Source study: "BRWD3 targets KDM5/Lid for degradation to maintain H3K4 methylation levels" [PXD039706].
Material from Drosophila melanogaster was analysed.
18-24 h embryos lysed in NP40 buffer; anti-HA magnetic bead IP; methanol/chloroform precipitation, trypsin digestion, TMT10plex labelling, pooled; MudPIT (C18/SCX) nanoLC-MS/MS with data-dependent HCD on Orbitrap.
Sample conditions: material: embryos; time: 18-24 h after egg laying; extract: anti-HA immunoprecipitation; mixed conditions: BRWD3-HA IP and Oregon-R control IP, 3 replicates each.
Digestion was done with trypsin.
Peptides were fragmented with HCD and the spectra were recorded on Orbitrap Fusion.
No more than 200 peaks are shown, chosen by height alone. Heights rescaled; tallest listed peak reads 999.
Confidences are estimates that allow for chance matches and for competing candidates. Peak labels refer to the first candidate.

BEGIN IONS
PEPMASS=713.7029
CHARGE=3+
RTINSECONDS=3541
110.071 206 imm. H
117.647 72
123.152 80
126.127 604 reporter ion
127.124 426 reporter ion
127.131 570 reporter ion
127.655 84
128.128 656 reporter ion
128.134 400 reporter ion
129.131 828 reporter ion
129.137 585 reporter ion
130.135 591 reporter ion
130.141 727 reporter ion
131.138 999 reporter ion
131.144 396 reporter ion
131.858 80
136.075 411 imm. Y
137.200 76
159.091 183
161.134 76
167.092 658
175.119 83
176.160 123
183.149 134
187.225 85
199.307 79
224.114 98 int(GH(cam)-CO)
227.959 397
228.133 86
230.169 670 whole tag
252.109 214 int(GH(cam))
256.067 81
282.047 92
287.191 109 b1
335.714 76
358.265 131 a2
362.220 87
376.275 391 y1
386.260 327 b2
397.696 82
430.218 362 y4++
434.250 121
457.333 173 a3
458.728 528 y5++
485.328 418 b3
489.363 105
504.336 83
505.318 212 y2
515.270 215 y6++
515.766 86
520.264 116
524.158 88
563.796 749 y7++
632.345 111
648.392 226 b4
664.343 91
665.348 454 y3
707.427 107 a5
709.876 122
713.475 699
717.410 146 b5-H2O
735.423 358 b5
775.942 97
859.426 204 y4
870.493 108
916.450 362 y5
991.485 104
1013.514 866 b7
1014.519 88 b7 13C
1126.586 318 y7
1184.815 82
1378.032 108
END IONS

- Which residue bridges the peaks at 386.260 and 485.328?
  The separation is 99.068, consistent with valine (V) at residue mass 99.068.

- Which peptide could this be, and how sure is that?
  (tmt)-GVVYSYDPIGH(cam)C(cam)EK(tmt) - 90%

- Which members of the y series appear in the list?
  y1, y2, y3, y4, y5, y6 and y7.

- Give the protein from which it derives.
  Proteasome subunit beta type-1 (Prosbeta6, P40304), residues 139 to 152.

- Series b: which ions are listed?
  b1, b2, b3, b4, b5 and b7.